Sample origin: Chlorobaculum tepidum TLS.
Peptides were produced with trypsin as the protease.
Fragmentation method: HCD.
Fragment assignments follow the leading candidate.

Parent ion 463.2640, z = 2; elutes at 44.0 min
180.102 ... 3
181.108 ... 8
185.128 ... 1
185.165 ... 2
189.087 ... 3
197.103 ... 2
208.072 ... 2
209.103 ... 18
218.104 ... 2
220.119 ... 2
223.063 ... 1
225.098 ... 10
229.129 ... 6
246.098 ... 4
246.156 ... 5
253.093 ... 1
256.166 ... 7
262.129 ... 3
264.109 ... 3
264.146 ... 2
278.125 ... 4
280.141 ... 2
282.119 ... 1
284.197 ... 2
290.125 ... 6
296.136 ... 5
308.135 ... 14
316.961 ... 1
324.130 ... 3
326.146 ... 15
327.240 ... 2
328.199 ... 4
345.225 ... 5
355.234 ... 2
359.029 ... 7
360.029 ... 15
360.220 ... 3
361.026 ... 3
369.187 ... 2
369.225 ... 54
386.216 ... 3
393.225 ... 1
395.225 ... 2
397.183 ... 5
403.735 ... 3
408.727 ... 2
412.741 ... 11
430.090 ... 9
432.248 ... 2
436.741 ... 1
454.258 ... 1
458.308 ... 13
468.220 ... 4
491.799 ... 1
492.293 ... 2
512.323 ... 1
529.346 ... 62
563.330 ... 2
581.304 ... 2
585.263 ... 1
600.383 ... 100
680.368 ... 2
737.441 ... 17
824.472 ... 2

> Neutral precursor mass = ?
924.513 Da, found by subtracting 1.00728 from the m/z and multiplying the difference by 2.

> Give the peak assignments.
246.156 = y2 +AR, 345.225 = y3 +V, 458.308 = y4 +L, 529.346 = y5 +A, 600.383 = y6 +A, 737.441 = y7 +H, 369.225 = y7++, 824.472 = y8 +S, 412.741 = y8++, 189.087 = b2 +TS, 326.146 = b3 +H, 397.183 = b4 +A, 468.220 = b5 +A, 581.304 = b6 +L, 680.368 = b7 +V, 229.129 = y2-NH3, 328.199 = y3-NH3, 512.323 = y5-NH3, 403.735 = y8-H2O++, 308.135 = b3-H2O, 369.187 = a4, 454.258 = precursor-H2O++, 181.108 = HA-CO internal, 185.128 = AL internal, 197.103 = SH-CO internal, 209.103 = HA internal, 225.098 = SH internal, 256.166 = AAL internal, 278.125 = SHA-H2O internal, 280.141 = HAA internal, 284.197 = ALV internal, 296.136 = SHA internal, 355.234 = AALV internal, 393.225 = HAAL internal

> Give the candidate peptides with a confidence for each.
TSHAALVAR (very strong)

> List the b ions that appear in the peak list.
b2, b3, b4, b5, b6 and b7.

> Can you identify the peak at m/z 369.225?
Identity of m/z 369.225: y7++ - the last 7 residues (HAALVAR), charge 2+.

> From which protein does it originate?
Pyruvate, phosphate dikinase (ppd, Q8KBV0), residues 479 to 487.